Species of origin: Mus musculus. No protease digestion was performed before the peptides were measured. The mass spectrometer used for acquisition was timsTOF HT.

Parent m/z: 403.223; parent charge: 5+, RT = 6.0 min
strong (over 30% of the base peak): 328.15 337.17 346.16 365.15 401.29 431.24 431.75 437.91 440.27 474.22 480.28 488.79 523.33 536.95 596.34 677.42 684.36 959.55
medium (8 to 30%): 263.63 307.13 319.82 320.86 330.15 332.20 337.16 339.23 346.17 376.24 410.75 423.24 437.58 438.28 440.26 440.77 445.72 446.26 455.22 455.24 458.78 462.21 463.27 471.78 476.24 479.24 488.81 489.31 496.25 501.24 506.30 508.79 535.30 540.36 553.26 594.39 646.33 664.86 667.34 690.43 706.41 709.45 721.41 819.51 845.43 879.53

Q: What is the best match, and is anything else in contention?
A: HAHQPLHSQPQGHRLLR (99%)

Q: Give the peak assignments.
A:
| m/z | ion |
|---|---|
| 328.15 | b3-H2O |
| 337.16 | internal-AHQ |
| 346.16 | b3 |
| 346.17 | b9³⁺ |
| 376.24 | y6²⁺ |
| 401.29 | y3 |
| 431.75 | y7-NH3²⁺ |
| 440.27 | y7²⁺ |
| 445.72 | b8-H2O²⁺ |
| 474.22 | b4 |
| 480.28 | y8-NH3²⁺ |
| 488.79 | y8²⁺ |
| 540.36 | y4-NH3 |
| 553.26 | b5-H2O |
| 596.34 | y10²⁺ |
| 664.86 | y11²⁺ |
| 667.34 | b6-NH3 |
| 677.42 | y5-NH3 |
| 684.36 | b6 |
| 721.41 | y12²⁺ |
| 879.53 | y7 |
| 959.55 | y8-NH3 |

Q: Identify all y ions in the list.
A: y3, y6, y7, y8, y10, y11 and y12.

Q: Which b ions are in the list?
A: b3, b4, b6 and b9.